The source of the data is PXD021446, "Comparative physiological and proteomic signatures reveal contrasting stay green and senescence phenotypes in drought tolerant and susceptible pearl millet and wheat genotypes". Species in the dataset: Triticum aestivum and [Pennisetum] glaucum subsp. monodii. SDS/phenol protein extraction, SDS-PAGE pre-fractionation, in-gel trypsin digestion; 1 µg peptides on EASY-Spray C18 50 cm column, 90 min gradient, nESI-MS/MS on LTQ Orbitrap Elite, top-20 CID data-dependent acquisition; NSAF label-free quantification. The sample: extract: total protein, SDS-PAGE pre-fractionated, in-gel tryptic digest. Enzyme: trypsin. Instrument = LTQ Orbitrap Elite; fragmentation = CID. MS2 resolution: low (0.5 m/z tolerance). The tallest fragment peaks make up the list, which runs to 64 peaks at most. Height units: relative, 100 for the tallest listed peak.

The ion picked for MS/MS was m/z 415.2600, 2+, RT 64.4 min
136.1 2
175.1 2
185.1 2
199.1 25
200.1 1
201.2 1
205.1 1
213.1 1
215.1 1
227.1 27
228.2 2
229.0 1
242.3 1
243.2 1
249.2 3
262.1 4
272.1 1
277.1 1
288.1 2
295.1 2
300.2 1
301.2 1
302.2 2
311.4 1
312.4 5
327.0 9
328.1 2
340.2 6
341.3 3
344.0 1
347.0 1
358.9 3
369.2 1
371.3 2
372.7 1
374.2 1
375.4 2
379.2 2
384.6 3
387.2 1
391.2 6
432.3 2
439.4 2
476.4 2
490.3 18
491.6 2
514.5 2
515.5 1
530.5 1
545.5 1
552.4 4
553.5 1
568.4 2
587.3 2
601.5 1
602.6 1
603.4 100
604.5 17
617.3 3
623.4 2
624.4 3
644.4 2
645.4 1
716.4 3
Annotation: y2 262.1, y3 391.2, y4 490.3, y5 603.4, y5^2 302.2, y6 716.4, y6^2 358.9, b2 227.1, b3 340.2, a2 199.1, y5 iso1 604.5
Possible peptides:
1. LLLVESR 30%
2. LILVESR 30%
3. ILLVESR 30%
I/L variants: identical fragment masses.